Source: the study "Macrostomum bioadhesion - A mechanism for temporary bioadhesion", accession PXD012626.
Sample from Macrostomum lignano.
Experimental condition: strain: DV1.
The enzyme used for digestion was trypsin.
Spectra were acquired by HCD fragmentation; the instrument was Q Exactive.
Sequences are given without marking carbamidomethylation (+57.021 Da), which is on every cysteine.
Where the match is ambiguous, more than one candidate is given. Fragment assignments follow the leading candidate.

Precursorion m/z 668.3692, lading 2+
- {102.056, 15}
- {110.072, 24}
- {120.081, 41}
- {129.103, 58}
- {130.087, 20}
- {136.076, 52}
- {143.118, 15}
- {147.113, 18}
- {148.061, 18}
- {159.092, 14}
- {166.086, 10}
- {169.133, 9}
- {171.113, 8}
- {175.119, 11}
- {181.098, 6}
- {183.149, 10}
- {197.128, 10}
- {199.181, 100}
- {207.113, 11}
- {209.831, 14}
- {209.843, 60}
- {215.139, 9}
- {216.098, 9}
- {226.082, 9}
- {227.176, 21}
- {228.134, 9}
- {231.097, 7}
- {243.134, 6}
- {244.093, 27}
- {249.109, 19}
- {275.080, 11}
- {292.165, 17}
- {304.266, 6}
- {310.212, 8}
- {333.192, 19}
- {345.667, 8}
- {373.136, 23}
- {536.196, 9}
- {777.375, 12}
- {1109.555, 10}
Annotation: 102.056: Imm-E; 129.103: y1-H2O; 130.087: y1-NH3; 136.076: Imm-Y; 147.113: y1; 159.092: Imm-W; 199.181: a2; 227.176: b2; 333.192: y2; 373.136: internal-NEE; 536.196: internal-NEEY; 1109.555: y8
Peptide: IINEEYKIWK
Probability: 0.90
Modified residues: none; Calculated monoisotopic mass: 1334.7234 Da; Error: +0.3 ppm; Matched intensity: 47%; Bonds covered: 3 of 9; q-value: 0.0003